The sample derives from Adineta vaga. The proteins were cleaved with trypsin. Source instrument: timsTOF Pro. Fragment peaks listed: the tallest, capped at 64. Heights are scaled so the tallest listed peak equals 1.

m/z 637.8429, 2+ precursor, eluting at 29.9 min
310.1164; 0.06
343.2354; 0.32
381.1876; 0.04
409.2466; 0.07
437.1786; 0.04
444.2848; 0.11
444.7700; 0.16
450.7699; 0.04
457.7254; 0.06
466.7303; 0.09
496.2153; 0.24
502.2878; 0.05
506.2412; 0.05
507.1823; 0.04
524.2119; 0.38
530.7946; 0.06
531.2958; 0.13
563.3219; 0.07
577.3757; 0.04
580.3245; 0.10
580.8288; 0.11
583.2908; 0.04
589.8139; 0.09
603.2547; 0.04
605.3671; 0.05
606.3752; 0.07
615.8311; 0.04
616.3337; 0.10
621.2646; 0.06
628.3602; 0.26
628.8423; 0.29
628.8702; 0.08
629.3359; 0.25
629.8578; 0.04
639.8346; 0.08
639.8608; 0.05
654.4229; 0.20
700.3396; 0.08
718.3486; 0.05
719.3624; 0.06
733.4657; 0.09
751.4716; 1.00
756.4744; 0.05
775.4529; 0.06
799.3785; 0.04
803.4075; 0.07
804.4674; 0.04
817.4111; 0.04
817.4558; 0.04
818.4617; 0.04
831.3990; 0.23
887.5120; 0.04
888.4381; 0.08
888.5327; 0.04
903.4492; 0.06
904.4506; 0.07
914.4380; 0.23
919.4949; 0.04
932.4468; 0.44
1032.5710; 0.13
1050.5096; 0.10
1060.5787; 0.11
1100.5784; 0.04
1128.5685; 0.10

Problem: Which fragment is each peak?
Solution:
- 343.2354: y3 +PVK
- 444.2848: y4 +T
- 654.4229: y6 +PI
- 751.4716: y7 +P
- 888.5327: y8 +H
- 444.7700: y8^2
- 502.2878: y9^2 +D
- 1060.5787: y10 +G
- 530.7946: y10^2
- 580.3245: y11^2 +V
- 524.2119: b5
- 621.2646: b6 +P
- 831.3990: b8 +PI
- 932.4468: b9 +T
- 466.7303: b9^2
- 1128.5685: b11 +PV
- 733.4657: y7-H2O
- 603.2547: b6-H2O
- 914.4380: b9-H2O
- 457.7254: b9-H2O^2
- 506.2412: b10-H2O^2
- 496.2153: a5
- 803.4075: a8
- 904.4506: a9
- 1100.5784: a11
- 628.8423: precursor-H2O^2
- 629.3359: precursor-NH3^2
- 310.1164: int(GDH)
- 409.2466: int(PPIT)
- 605.3671: int(PPITPV)
- 580.8288: y11^2 isotope

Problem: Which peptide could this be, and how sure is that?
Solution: {"DVGDHPPITPVK": "firm, 99%"}

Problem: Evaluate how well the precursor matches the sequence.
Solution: The calculated m/z is 637.8406, so the error is +3.6 ppm.

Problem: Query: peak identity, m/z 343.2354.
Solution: m/z 343.2354 represents y3, namely the last 3 residues (PVK), charge 1+.